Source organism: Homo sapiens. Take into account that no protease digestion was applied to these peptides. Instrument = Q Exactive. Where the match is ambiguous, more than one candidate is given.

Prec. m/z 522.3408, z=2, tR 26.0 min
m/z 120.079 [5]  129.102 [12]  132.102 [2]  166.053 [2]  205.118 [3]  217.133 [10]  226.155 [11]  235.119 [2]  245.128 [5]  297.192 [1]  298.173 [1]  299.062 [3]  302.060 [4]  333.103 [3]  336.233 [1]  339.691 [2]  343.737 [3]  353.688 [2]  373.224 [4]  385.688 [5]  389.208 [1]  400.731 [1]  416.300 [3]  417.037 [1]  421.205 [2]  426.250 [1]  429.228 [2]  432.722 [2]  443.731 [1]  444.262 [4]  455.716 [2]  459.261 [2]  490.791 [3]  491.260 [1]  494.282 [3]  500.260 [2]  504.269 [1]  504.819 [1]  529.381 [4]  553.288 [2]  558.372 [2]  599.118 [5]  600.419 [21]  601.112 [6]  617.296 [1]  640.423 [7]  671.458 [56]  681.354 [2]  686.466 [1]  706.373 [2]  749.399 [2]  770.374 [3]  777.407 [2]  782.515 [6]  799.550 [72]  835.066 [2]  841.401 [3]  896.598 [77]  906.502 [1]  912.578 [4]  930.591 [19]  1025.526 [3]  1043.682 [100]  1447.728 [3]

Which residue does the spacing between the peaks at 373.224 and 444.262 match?
The gap equals 71.038 and corresponds to alanine (A), which has a residue mass of 71.037.

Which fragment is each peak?
ion	m/z
y1	132.102
y3	416.300
y4	529.381
y5	600.419
y6	671.458
y6(2+)	336.233
y7	799.550
y8	896.598
b2	245.128
b3	373.224
b4	444.262
b8	912.578
b4-18	426.250
a2	217.133
int. PK	226.155
int. PKA	297.192
F immonium	120.079

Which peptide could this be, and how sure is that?
1. FPKAAIKRL, probability 99%

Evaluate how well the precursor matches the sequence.
Error +1.8 ppm vs. calculated m/z 522.3398.

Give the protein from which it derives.
Transcription initiation factor TFIID subunit 11 (TAF11, Q15544), residues 129 to 137.

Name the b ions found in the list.
b2, b3, b4 and b8.

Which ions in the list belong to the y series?
y1, y3, y4, y5, y6, y7 and y8.